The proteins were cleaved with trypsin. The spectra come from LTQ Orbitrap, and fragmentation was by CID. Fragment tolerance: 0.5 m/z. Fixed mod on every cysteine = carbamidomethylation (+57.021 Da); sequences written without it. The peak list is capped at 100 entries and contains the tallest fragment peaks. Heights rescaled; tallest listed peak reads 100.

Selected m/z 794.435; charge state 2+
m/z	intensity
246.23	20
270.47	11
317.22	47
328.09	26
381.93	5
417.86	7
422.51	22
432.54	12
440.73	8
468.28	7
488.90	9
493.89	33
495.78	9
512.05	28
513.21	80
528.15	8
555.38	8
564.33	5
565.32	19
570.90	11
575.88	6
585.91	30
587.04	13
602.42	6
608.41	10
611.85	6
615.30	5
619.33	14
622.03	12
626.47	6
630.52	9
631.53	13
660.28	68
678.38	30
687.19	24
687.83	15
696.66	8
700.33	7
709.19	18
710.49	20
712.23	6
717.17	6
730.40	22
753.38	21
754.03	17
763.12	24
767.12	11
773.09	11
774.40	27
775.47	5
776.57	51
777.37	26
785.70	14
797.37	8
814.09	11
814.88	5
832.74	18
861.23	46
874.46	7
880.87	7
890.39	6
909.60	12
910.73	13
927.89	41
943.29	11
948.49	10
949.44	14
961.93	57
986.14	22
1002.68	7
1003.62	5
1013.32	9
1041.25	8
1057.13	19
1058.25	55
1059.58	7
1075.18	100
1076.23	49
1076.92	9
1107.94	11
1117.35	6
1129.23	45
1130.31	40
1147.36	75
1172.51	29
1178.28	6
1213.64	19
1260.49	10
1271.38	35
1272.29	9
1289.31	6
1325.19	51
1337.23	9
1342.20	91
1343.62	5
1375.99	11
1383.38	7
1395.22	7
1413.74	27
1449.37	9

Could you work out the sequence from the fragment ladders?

Since the precursor at m/z 794.435 has charge 2+, its neutral mass is 1586.855 Da.

y series (read from the C-terminus; start 19.018, water plus a proton):
y2 246.23: +227.21 = a gap that may be A + R, or K/Q + V, or L/I + N (this step gives no order)
y3 317.22: +70.99 = A
y5 513.21: +195.99 = a gap that may be P + V (this step gives no order)
y6 660.28: +147.07 = perhaps F, or M(+15.99)
y7 774.40: +114.12 = N
y8 861.23: +86.83 = S
y? 1147.36: +286.13 = unidentified residues
y? 1260.49: +113.13 = L/I
Step from the last y ion to MH+: 327.37 = unidentified residues

b series, N-terminal end first, starting from the mass of a proton (1.007):
b? 328.09: +327.08 = unidentified residues
b? 512.05: +183.96 = a gap that may be A + L/I, or P + S (this step gives no order)
b? 626.47: +114.42 = N
b? 1075.18: +448.71 = unidentified residues
b? 1172.51: +97.33 = P
b? 1271.38: +98.87 = V
b? 1413.74: +142.36 = perhaps A + A
Remainder from the last b ion to MH+ minus water: 156.11 = R

Between the cleavages of b 512.05 and y 1147.36, by the precursor mass: 70.54 = A
Between the cleavages of b 626.47 and y 861.23, by the precursor mass: 101.17 = T
Between the cleavages of b 1413.74 and y 246.23, by the precursor mass: 71.10 = A

That gives <327.08>LANTSN<147.07>PVAAR; these steps do not settle the rest. Mass does not tell L from I, so L stands for either.

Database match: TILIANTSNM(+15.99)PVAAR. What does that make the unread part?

TIL accounts for the 327.08 gap (calc. 327.216).
M(+15.99) accounts for the 147.07 gap (calc. 147.035).
Whole peptide: calculated 1586.845 Da, measured 1586.855.

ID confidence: 0.99
Peak annotations: b10 1075.18, y5 513.21, y11 1147.36, y6 660.28, y3 317.22, y8 861.23, b12 1271.38, b11 1172.51, b5 512.05, b14 1413.74, y7 774.40, b3 328.09, y13 2+ 687.19, y2 246.23, b7-H2O 709.19, b6-H2O 608.41, y12 1260.49, b12 isotope 1272.29, b8-NH3 797.37, b6 626.47, y7 isotope 775.47